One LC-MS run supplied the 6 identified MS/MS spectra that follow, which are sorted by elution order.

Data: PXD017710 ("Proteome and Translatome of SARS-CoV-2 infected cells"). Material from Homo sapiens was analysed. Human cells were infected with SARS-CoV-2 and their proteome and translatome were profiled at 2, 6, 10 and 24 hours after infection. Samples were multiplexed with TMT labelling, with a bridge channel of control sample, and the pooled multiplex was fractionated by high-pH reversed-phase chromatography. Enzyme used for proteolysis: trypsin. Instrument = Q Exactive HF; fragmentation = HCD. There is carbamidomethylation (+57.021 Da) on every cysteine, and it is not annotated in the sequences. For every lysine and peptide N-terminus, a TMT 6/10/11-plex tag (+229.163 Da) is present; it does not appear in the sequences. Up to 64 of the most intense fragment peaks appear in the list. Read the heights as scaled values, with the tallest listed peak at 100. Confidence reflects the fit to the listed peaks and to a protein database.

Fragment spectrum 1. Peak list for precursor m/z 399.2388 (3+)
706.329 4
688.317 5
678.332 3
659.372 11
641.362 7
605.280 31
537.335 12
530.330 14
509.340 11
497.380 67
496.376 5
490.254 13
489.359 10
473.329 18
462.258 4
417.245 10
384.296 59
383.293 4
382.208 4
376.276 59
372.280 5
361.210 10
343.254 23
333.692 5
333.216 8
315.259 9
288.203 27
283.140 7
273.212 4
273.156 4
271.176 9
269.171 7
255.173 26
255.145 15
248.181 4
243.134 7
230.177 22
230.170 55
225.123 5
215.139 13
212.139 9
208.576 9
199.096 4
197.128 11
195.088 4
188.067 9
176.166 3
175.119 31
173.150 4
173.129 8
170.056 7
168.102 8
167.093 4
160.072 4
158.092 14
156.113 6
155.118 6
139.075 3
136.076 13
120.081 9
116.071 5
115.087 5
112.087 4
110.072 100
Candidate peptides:
1. LGHELELR, almost certain
Interpreted peaks:
110.072: Imm-H
230.170: cleaved tag
175.119: y1
288.203: y2
343.254: b1
158.092: y1-NH3
530.330: y4
537.335: b3
659.372: y5
509.340: a3
417.245: y3
271.176: y2-NH3
315.259: a1
641.362: y5-H2O
269.171: b3²⁺
333.692: b4²⁺
372.280: a2
112.087: Imm-R-NH3

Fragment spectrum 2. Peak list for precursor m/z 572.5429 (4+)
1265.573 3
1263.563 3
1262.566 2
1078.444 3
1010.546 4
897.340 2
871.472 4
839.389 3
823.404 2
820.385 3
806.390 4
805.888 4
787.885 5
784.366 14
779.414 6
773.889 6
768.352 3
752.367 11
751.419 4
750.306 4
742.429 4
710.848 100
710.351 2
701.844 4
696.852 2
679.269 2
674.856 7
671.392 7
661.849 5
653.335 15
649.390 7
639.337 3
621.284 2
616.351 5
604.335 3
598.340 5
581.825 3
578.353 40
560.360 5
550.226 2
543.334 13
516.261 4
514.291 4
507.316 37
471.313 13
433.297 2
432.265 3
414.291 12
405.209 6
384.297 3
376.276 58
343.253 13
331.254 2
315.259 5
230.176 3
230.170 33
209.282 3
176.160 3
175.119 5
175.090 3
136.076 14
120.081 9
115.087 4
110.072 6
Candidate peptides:
1. LAEQAERYDDM(+15.99)AAAMK, almost certain
Interpreted peaks:
710.848: b10²⁺
376.276: y1
578.353: y3
507.316: y2
230.170: cleaved tag
653.335: b9²⁺
784.366: b11²⁺
136.076: Imm-Y
343.253: b1
543.334: b3
414.291: b2
649.390: y4
671.392: b4
315.259: a1
742.429: b5
871.472: b6
514.291: b7²⁺
701.844: b10-H2O²⁺
1010.546: b7-NH3
550.226: internal-RYDD

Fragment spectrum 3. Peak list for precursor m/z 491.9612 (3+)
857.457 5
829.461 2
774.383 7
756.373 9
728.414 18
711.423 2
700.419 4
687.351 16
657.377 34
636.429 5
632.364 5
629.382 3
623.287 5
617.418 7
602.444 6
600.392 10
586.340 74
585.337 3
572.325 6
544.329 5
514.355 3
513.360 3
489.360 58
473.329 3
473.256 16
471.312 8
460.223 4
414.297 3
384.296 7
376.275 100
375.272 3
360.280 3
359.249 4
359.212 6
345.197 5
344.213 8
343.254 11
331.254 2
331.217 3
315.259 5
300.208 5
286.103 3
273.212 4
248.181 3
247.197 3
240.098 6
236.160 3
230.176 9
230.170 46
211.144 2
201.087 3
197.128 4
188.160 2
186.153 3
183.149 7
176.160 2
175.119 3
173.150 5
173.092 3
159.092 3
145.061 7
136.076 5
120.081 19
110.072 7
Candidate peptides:
1. LQDAAEQLK, almost certain
Interpreted peaks:
376.275: y1
586.340: b3
489.360: y2
230.170: cleaved tag
657.377: b4
728.414: b5
343.254: b1
600.392: y3-NH3
471.312: b2
617.418: y3
857.457: b6
315.259: a1
700.419: a5
359.249: y1-NH3
201.087: internal-AE
629.382: a4
173.092: internal-AE-CO
829.461: a6

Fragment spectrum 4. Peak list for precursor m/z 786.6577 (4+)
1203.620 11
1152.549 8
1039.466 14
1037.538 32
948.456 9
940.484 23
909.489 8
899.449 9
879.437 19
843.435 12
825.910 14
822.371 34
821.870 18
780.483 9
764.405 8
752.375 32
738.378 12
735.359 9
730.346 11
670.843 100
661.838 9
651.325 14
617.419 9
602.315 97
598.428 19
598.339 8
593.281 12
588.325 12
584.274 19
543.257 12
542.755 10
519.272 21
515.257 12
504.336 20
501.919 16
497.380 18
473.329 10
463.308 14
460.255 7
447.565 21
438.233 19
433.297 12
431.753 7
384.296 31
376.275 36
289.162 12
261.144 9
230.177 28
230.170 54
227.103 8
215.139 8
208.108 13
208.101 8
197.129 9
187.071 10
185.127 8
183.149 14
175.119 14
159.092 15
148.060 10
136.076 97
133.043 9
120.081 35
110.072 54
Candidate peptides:
1. YLRAEPEDHYFLLTEPPLNTPENR, almost certain
Interpreted peaks:
670.843: b9²⁺
602.315: b8²⁺
136.076: Imm-Y
110.072: Imm-H
230.170: cleaved tag
120.081: Imm-F
1037.538: y9
752.375: b10²⁺
940.484: y8
519.272: y9²⁺
447.565: b9³⁺
501.919: b10³⁺
175.119: y1
825.910: b11²⁺
515.257: y4
843.435: y7
289.162: y2
730.346: y6
1203.620: b8
197.129: internal-LT-H2O
661.838: b9-H2O²⁺
227.103: internal-EP
215.139: internal-LT
431.753: b5²⁺

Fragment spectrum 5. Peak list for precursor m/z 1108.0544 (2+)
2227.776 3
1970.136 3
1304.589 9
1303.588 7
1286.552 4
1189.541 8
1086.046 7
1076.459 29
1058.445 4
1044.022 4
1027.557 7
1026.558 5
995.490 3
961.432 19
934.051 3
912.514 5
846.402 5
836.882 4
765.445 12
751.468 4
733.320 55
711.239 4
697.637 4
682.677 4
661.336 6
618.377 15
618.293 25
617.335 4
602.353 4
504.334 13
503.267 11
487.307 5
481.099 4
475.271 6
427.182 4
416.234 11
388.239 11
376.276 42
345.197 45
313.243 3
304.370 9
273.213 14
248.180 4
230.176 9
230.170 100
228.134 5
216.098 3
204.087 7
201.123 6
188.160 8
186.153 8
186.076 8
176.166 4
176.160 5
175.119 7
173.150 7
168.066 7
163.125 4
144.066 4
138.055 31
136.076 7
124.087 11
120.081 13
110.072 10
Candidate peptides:
1. DASDDLDDLNFFNQK, almost certain
Interpreted peaks:
230.170: cleaved tag
733.320: b5
345.197: b1
376.276: y1
1076.459: b8
618.293: b4
961.432: b7
618.377: y3
120.081: Imm-F
504.334: y2
765.445: y4
416.234: b2
503.267: b3
388.239: a2
1304.589: b10 M+1
1189.541: b9
1303.588: b10
475.271: a3
912.514: y5
487.307: y2-NH3
228.134: internal-LN
846.402: b6
1026.558: y6
1286.552: b10-NH3
1058.445: b8-H2O

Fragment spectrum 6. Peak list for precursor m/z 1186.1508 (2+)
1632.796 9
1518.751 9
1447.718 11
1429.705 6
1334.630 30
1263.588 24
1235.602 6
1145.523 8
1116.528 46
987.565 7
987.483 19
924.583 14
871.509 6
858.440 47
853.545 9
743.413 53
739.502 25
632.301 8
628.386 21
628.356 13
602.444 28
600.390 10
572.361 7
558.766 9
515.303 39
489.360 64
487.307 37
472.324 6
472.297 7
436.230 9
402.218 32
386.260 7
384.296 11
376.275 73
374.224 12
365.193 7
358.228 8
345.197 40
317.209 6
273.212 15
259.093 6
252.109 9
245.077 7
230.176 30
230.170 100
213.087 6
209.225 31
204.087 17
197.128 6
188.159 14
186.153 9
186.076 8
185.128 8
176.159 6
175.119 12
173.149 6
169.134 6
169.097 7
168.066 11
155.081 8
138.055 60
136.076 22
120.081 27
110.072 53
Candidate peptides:
1. DGLLDDEEFALANHLIK, almost certain
Interpreted peaks:
230.170: cleaved tag
376.275: y1
489.360: y2
110.072: Imm-H
743.413: b5
858.440: b6
1116.528: b8
345.197: b1
515.303: b3
487.307: a3
402.218: b2
1334.630: b10
602.444: y3
120.081: Imm-F
739.502: y4
1263.588: b9
628.386: b4
987.483: b7
924.583: y6
374.224: a2
1447.718: b11
600.390: a4
853.545: y5
1518.751: b12
252.109: internal-NH
436.230: internal-LANH
1632.796: b13
185.128: internal-AL
365.193: internal-NHL
245.077: internal-DE
1235.602: a9
1429.705: b11-H2O
259.093: internal-EE